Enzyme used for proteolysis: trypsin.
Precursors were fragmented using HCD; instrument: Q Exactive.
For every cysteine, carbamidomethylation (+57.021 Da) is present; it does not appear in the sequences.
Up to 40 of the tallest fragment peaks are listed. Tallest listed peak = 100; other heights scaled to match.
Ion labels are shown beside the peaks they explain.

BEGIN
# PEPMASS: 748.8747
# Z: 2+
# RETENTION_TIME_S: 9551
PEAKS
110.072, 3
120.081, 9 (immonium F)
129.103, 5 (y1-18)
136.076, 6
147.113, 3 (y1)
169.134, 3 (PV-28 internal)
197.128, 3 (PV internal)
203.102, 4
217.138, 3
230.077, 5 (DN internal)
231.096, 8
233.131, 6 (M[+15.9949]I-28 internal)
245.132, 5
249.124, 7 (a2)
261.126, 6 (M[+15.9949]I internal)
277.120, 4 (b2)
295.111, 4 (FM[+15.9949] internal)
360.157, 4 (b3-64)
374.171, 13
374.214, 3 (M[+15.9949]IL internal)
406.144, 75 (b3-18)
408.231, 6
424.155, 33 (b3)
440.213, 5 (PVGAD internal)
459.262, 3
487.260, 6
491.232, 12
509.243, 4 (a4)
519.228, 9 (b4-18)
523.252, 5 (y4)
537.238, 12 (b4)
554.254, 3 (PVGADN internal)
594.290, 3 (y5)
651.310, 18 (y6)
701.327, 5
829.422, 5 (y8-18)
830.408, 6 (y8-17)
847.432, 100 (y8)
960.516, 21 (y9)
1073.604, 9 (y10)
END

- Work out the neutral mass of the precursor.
  Result 1495.735 Da; calc: (m/z − 1.00728) × 2.

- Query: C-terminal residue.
  Residue: lysine (K).

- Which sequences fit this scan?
  EFM[+15.9949]ILPVGADNFK (99%)